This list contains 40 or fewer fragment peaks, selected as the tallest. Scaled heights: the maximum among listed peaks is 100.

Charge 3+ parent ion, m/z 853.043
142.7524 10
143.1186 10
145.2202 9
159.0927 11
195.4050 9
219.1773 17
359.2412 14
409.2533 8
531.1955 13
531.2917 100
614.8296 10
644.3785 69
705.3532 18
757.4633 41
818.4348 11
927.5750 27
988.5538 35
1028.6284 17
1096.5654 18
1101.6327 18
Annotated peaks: 359.2412 (y3), 531.2917 (y5), 644.3785 (y6), 757.4633 (y7), 927.5750 (y9), 1028.6284 (y10), 159.0927 (Imm-W)
Ranked matches:
  EGWEC[Carbamidomethyl]VFC[Carbamidomethyl]GDEC[Carbamidomethyl]TGLLLGDLAR [90%]
PTMs: carbamidomethylation on C5, carbamidomethylation on C8 and carbamidomethylation on C12
Calculated monoisotopic mass: 2556.1083 Da
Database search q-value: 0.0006
Source protein: Laminin subunit alpha-2 (LAMA2, P24043)
Order not fixed by the main ion series: E1-C12, G14-L15, G18-D19, L20-R22

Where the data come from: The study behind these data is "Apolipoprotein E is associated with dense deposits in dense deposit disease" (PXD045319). The sample comes from Homo sapiens. Recorded for this sample: material: laser-microdissected glomeruli (FFPE kidney biopsy); clinical group: C3 glomerulonephritis. Protease used: trypsin.